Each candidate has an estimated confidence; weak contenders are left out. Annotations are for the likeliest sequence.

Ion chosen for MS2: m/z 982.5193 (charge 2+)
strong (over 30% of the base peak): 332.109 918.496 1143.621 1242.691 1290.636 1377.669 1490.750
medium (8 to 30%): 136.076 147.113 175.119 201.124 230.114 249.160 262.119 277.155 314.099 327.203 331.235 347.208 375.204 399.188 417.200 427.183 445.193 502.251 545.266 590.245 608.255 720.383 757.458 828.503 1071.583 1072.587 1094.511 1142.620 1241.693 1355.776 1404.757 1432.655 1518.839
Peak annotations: y1 +R = 175.119; y5 = 545.266; y10 = 1094.511; y12 +PV = 1290.636; y13 +S = 1377.669; y14 +L = 1490.750; b3 +FGG = 262.119; b4 +L = 375.204; a4 = 347.208; internal GGLV = 327.203; Y immonium = 136.076
Best match: FGGLVLSPVGTEYVSPADR (prob. 0.90)
Mods: none; Formula: C89H138N22O28; Mass error: +9.6 ppm; Protein: 18S rRNA aminocarboxypropyltransferase (Tsr3, Q5HZH2); Location: 93-111; Species: Mus musculus; Observed mass: 1963.024 Da; Order taken from the database: F1-G3, P8-V9, G10-V14, S15-D18

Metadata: The sample was taken from Mus musculus. Protein cleavage by trypsin. The fragmentation method was HCD.